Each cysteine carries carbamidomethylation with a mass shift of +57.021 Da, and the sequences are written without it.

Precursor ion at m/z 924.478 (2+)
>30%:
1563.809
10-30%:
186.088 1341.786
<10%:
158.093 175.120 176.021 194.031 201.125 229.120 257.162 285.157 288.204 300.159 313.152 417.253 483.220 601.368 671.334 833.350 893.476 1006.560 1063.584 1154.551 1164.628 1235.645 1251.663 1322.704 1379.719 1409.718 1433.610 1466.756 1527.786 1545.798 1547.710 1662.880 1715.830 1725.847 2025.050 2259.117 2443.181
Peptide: [+43.0058]-AAVPSGASTGIYEALELR
Reliability: very likely
Other contenders: none
PTMs: carbamylation on the N-terminus; Calculated monoisotopic mass: 1846.9425 Da; Share of listed intensity explained: 79%; Observed mass: 1846.941 Da
Matched peaks: 175.120 (y(1)) | 288.204 (y(2)) | 601.368 (y(5)) | 893.476 (y(7)) | 1006.560 (y(8)) | 1063.584 (y(9)) | 1164.628 (y(10)) | 1251.663 (y(11)) | 1322.704 (y(12)) | 1379.719 (y(13)) | 1466.756 (y(14)) | 1563.809 (y(15)) | 1662.880 (y(16)) | 186.088 (b(2)) | 285.157 (b(3)) | 1545.798 (y(15)-H2O) | 158.093 (a(2)) | 257.162 (a(3)) | 313.152 (int. PSGA)

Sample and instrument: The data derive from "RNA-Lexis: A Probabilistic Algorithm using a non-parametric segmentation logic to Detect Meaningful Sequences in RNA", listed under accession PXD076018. The biological source of the sample is Homo sapiens. The digestion used trypsin. Source instrument: Orbitrap Exploris 480. Fragment peaks have been charge-reduced to 1+ wherever their charge could be determined.